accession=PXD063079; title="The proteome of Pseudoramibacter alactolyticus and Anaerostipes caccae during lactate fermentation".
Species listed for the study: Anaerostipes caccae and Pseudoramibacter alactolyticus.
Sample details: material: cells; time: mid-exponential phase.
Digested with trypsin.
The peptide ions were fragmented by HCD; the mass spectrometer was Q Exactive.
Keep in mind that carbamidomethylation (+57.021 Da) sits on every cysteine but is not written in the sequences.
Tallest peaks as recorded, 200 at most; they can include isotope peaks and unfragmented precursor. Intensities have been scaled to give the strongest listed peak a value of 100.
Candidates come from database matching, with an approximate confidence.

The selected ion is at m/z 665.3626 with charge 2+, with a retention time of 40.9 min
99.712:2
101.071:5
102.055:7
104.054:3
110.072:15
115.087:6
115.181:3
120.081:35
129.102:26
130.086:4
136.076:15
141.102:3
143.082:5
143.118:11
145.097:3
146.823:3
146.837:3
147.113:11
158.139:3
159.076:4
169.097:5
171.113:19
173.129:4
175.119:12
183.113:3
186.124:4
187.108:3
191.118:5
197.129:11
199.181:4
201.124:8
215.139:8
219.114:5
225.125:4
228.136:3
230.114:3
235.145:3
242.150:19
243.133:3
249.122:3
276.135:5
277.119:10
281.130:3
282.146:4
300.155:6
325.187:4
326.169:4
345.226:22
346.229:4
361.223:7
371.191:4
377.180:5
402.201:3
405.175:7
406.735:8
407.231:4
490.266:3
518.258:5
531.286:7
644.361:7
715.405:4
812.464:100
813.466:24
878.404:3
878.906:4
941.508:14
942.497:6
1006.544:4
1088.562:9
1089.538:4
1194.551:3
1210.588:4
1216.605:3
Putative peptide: LGAFEPALADGIR
Certainty: 0.99
Mods: none | Error: +1.4 ppm | Explained intensity: 61% | Backbone bonds with an ion: 9 of 12 | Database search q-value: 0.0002 | Observed mass: 1328.711 Da
Assignments: 102.055 immonium E, 120.081 immonium F, 141.102 int(PA-CO), 143.118 a2, 169.097 int(PA), 171.113 b2, 175.119 y1, 191.118 int(AF-CO), 219.114 int(AF), 242.150 b3, 249.122 int(FE-CO), 276.135 int(GAF), 277.119 int(FE), 300.155 int(LAD), 345.226 y3, 346.229 y3 13C, 371.191 int(ALAD), 405.175 int(GAFE), 406.735 y8^2+, 490.266 a5, 518.258 b5, 531.286 y5, 644.361 y6, 715.405 y7, 812.464 y8, 813.466 y8 13C, 941.508 y9, 1088.562 y10